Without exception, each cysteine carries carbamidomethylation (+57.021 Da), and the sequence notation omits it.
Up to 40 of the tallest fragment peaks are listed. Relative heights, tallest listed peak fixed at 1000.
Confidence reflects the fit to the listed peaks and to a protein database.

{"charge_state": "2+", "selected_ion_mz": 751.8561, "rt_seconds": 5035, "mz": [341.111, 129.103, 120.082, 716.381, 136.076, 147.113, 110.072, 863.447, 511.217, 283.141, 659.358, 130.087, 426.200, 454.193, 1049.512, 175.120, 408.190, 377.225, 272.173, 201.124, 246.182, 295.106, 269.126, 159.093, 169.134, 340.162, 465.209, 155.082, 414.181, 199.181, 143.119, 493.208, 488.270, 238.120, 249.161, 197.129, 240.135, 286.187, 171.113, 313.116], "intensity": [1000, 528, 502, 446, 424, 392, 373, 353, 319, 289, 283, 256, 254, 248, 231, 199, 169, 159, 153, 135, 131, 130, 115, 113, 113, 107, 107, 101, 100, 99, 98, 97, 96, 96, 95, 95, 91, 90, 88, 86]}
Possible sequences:
1. (pyro)-QGGDLGEFGPGQMVK (99%)
Modifications: cyclisation to pyroglutamate on the N-terminus; Elemental formula: C65H99N17O22S; Monoisotopic mass: 1501.6871 Da; Error: +7.0 ppm; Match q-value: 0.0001; Species: Kuenenia stuttgartiensis
Marked peaks: F immonium 120.082; y1-18 129.103; y1-17 130.087; LG-28 internal 143.119; y1 147.113; GP internal 155.082; LG internal 171.113; y2 246.182; PGQ internal 283.141; a4 313.116; GPGQ internal 340.162; b4 341.111; y3 377.225; PGQM internal 414.181; a5 426.200; b5 454.193; b6-18 493.208; b6 511.217; y6 659.358; y7 716.381; y8 863.447; y10 1049.512

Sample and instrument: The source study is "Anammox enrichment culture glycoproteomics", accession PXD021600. Species in the dataset: Candidatus Kuenenia stuttgartensis and Candidatus Brocadia sapporoensis. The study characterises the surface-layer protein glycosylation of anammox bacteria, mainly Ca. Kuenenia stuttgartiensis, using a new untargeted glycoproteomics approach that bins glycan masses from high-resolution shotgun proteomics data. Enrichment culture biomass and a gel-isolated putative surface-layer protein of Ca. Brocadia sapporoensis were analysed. Conditions of this sample: material: enrichment culture biomass. The protease here was trypsin. Run on Q Exactive, fragmented with HCD.